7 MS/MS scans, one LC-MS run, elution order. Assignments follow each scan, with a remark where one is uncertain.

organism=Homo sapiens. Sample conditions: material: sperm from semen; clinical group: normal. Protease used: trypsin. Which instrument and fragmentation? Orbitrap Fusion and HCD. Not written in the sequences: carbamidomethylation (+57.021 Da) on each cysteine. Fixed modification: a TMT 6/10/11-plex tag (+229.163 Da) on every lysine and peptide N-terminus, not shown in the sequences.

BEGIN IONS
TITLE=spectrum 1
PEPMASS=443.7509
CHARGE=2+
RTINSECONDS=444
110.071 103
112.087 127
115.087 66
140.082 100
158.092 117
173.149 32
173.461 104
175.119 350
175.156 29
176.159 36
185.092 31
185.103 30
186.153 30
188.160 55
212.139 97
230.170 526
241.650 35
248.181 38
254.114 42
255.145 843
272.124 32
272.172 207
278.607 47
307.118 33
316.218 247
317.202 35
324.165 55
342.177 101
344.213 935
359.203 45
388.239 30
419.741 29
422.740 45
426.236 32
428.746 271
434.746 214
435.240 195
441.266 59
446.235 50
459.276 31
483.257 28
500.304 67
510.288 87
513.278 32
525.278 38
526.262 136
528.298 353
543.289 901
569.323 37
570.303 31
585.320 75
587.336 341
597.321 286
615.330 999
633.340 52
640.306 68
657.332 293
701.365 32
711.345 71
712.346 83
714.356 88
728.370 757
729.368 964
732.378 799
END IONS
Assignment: SGPGSPR
Confidence: toss-up, 55%
Other possibilities: something else, toss-up, 45%
Precursor neutral mass: 885.487 Da
Ions assigned:
m/z 615.330: b5
m/z 255.145: y2-NH3
m/z 230.170: cleaved tag
m/z 528.298: b4
m/z 175.119: y1
m/z 587.336: a5
m/z 597.321: b5-H2O
m/z 434.746: precursor-H2O^2+
m/z 272.172: y2
m/z 435.240: precursor-NH3^2+
m/z 112.087: imm. R-NH3
m/z 158.092: y1-NH3
m/z 342.177: y3-NH3
m/z 510.288: b4-H2O
m/z 500.304: a4
m/z 359.203: y3
m/z 317.202: b1
m/z 513.278: y5
m/z 570.303: y6

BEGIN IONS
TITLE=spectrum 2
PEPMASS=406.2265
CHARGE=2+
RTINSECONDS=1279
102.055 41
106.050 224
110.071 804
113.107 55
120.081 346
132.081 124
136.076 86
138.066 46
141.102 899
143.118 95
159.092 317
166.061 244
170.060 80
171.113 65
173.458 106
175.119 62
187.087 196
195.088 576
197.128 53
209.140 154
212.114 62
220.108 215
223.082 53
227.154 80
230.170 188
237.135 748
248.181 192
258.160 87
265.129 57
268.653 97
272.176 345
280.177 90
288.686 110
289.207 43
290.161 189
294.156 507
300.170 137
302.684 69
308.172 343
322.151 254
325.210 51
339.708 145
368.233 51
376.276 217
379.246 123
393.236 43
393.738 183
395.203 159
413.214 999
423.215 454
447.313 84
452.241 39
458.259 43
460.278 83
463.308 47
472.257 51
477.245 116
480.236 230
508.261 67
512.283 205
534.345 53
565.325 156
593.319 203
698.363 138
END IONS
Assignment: unidentified
Precursor neutral mass: 810.438 Da

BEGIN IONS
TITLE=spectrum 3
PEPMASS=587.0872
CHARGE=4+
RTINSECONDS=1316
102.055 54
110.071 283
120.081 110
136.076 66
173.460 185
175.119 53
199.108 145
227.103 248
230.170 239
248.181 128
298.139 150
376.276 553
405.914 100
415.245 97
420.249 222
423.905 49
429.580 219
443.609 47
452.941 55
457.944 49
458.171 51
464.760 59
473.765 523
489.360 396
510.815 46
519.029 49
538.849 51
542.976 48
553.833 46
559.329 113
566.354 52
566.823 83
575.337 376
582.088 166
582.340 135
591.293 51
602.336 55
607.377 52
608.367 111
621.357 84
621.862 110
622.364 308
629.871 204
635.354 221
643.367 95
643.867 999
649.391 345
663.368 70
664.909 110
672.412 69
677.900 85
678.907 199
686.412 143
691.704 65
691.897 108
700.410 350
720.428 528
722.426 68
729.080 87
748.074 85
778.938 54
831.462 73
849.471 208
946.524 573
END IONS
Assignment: unassigned
Precursor neutral mass: 2344.320 Da

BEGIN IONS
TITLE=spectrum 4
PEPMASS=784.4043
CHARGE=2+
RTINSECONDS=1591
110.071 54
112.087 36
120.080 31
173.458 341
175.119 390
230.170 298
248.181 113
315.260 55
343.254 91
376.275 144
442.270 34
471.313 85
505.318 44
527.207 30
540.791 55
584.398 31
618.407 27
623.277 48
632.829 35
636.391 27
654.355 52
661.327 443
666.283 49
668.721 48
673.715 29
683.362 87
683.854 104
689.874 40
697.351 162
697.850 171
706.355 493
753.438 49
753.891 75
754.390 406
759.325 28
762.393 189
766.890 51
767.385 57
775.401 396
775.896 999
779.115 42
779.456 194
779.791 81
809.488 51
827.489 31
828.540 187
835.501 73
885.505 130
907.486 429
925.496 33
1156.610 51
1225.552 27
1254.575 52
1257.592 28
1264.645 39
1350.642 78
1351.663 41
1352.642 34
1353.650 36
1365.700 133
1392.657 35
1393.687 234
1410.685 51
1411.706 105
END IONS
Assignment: none found
Precursor neutral mass: 1566.794 Da

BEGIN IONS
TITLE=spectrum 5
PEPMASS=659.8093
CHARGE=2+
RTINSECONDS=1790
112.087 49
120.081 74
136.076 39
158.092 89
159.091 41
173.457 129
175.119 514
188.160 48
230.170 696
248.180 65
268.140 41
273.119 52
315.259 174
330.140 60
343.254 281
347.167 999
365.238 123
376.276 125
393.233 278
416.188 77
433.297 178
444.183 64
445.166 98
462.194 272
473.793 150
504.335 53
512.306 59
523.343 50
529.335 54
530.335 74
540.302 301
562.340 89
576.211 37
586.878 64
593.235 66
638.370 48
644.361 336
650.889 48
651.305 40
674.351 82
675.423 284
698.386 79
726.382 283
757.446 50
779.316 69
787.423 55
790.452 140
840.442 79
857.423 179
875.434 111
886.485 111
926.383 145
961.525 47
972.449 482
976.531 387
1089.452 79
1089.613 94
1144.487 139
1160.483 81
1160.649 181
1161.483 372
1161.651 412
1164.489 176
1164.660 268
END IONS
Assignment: no reliable match
Precursor neutral mass: 1317.604 Da

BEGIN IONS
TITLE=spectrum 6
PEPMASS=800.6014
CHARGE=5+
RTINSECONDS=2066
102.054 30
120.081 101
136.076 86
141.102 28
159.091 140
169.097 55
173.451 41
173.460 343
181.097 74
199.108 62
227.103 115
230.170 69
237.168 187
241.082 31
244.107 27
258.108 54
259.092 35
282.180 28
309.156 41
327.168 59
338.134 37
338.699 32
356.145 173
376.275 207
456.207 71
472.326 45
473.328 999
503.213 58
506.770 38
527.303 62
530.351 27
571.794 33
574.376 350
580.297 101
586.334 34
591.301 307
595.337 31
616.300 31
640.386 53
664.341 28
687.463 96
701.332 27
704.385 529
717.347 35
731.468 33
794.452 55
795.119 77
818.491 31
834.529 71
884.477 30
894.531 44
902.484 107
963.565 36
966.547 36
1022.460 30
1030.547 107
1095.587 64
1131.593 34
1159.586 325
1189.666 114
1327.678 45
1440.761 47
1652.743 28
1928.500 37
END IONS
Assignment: VM[Oxidation]DLPTQEPALGTTCYASGWGSIEPEEFLTPK
Confidence: very likely, 90%
PTMs: oxidation on M2; Precursor error: -0.7 ppm; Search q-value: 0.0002; Precursor neutral mass: 3997.971 Da; Order not fixed by the main ion series: V1-D3, P5-T6, P9-A10, G12-E24, P25-E26
Ions assigned:
m/z 473.328: y2
m/z 704.385: b4
m/z 574.376: y3
m/z 1159.586: b8
m/z 591.301: b3
m/z 376.275: y1
m/z 237.168: y2^2+
m/z 356.145: EPE internal
m/z 159.091: imm. W
m/z 227.103: EP internal
m/z 1189.666: y8
m/z 1030.547: b7
m/z 902.484: b6
m/z 120.081: imm. F
m/z 687.463: y4
m/z 136.076: imm. Y
m/z 181.097: PT-H2O internal
m/z 456.207: PTQE internal
m/z 834.529: y5
m/z 230.170: cleaved tag
m/z 1095.587: b8-CH4SO
m/z 199.108: PT internal
m/z 527.303: b3-CH4SO
m/z 327.168: PTQ internal
m/z 503.213: PEEF internal
m/z 169.097: PA internal
m/z 258.108: QE internal
m/z 640.386: b4-CH4SO
m/z 1440.761: b11
m/z 1327.678: b10
m/z 309.156: PTQ-H2O internal
m/z 338.134: EPE-H2O internal
m/z 966.547: b7-CH4SO
m/z 963.565: y6
m/z 259.092: EE internal
m/z 717.347: PEEFLT internal
m/z 586.334: y8-H2O^2+
m/z 1131.593: a8
m/z 241.082: EE-H2O internal
m/z 595.337: y8^2+
m/z 616.300: PEEFL internal
m/z 102.054: imm. E
m/z 884.477: b6-H2O
m/z 282.180: PAL internal
m/z 141.102: PA-CO internal
m/z 244.107: GW internal

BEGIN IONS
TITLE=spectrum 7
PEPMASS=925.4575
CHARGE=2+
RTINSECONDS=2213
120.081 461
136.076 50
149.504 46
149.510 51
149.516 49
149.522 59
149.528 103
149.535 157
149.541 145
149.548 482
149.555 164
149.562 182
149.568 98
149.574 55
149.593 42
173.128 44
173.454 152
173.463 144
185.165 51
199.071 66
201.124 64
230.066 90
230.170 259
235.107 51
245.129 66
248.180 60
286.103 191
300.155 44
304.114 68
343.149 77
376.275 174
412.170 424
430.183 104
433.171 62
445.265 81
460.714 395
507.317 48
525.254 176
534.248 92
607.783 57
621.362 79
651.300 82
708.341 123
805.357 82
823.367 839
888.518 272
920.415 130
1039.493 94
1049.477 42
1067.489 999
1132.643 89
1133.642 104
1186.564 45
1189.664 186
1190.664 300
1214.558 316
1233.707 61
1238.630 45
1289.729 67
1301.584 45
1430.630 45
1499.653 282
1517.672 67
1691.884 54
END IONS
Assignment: unidentified
Precursor neutral mass: 1848.900 Da